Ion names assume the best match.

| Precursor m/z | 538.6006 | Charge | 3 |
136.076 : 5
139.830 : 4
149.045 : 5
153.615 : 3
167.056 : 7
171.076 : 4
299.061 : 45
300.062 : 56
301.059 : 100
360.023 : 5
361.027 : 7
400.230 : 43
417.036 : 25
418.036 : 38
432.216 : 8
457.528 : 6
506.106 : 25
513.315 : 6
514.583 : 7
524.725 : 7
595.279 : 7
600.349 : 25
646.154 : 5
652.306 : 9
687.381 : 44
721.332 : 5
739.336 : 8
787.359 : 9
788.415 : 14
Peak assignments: immonium Y 136.076, y3 400.230, b4 432.216, y4 513.315, b5 595.279, y5 600.349, b6 652.306, y6 687.381, b7-H2O 721.332, b7 739.336, y7 788.415
Top candidate: RTSSYGSSTSSLPQR
Probability correct: 99%
Modified residues: none | Elemental formula: C65H108N22O26 | Monoisotopic mass: 1612.7805 Da | Intensity explained: 33% | Backbone bonds with an ion: 9 of 14 | Organism: Trichoplusia ni | Precursor neutral mass: 1612.780 Da

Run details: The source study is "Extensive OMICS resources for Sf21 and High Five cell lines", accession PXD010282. Species in the dataset: Spodoptera frugiperda and Trichoplusia ni. Recorded for this sample: strain: High Five; material: cells; extract: tryptic peptides, high pH reversed-phase prefractionated; method: MaxQuant Andromeda peak list, HCD FTMS. The sample was digested using trypsin. The peak lists were processed by MaxQuant, which moves fragments of known charge to their 1+ m/z.